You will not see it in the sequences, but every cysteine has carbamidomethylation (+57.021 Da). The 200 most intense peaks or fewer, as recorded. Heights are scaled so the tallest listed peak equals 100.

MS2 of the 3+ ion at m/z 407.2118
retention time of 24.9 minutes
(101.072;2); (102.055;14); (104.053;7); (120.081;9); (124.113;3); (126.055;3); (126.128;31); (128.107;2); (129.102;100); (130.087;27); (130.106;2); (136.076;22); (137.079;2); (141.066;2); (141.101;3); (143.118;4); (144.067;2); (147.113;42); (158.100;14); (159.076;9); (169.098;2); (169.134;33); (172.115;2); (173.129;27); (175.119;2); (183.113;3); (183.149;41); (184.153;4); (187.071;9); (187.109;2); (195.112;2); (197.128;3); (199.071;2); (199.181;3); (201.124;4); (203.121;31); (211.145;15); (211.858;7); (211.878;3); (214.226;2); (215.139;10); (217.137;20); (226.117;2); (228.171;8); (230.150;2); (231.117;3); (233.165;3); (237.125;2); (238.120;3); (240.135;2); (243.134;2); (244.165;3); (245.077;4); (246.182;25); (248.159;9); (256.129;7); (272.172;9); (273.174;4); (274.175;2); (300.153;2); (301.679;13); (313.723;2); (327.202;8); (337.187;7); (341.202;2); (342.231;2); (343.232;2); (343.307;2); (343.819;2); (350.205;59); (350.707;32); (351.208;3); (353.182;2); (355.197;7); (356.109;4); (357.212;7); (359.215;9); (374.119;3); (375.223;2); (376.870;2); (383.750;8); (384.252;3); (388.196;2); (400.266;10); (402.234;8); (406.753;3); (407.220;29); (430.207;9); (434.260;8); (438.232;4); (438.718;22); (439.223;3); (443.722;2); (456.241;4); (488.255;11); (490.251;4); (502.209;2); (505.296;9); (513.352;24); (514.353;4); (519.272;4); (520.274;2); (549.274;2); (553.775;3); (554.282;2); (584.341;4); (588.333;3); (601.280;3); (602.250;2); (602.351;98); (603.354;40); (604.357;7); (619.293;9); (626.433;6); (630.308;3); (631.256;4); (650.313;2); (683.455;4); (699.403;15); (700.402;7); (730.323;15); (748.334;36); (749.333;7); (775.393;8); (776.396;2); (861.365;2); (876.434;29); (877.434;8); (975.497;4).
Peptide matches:
- IMVKEEDEVK [secure, 99%]
PTMs: none; Elemental formula: C52H90N12O19S; Precursor error: -2.5 ppm; Share of listed intensity explained: 33%; Backbone bonds with an ion: 9 of 9; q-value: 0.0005; Precursor neutral mass: 1218.614 Da; Stretches of unproven order: none
Labelled peaks: 102.055 -> E immonium; 104.053 -> M immonium; 129.102 -> y1-H2O; 130.087 -> y1-NH3; 130.106 -> y1-H2O 13C; 147.113 -> y1; 217.137 -> a2; 228.171 -> y2-H2O; 246.182 -> y2; 356.109 -> int EED-H2O; 357.212 -> y3-H2O; 374.119 -> int EED; 375.223 -> y3; 430.207 -> y7-NH3²⁺; 438.718 -> y7²⁺; 439.223 -> y7²⁺ 13C; 488.255 -> y8²⁺; 490.251 -> y4; 553.775 -> y9²⁺; 601.280 -> y5-H2O; 619.293 -> y5; 730.323 -> y6-H2O; 748.334 -> y6; 749.333 -> y6 13C; 876.434 -> y7; 877.434 -> y7 13C; 975.497 -> y8

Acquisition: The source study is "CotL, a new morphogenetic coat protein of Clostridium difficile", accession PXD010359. The sample comes from Clostridioides difficile 630. Sample conditions: strain: 630; material: spores; extract: total spore proteins, urea 8 M. The proteins were cleaved with trypsin. Instrument: Q Exactive HF; fragmentation: HCD.